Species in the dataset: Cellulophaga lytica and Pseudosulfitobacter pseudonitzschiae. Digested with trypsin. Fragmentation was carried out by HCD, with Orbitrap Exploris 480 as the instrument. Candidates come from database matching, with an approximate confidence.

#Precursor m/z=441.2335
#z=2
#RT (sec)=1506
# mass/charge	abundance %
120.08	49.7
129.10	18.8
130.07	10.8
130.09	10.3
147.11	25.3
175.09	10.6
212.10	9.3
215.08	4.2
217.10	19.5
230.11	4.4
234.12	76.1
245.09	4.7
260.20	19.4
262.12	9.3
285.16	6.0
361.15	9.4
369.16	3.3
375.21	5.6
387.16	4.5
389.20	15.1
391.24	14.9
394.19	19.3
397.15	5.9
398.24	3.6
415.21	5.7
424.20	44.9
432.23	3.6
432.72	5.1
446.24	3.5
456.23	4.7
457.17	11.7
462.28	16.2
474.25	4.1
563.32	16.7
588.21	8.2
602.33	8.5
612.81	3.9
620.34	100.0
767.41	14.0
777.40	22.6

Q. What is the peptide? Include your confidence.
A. NFGTAMLK [0.99]

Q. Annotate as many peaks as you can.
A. y1 147.11; y2 260.20; y3 391.24; y4 462.28; y5 563.32; y6 620.34; y7 767.41; b2 262.12; y1-H2O 129.10; y1-NH3 130.09; y6-H2O 602.33; y7-H2O++ 375.21; b2-NH3 245.09; a2 234.12; prec-H2O++ 432.23; prec-NH3++ 432.72; internal GTA-H2O 212.10; internal GTA 230.11; internal GTAM 361.15; imm. F 120.08

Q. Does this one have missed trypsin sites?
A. Missed sites: 0.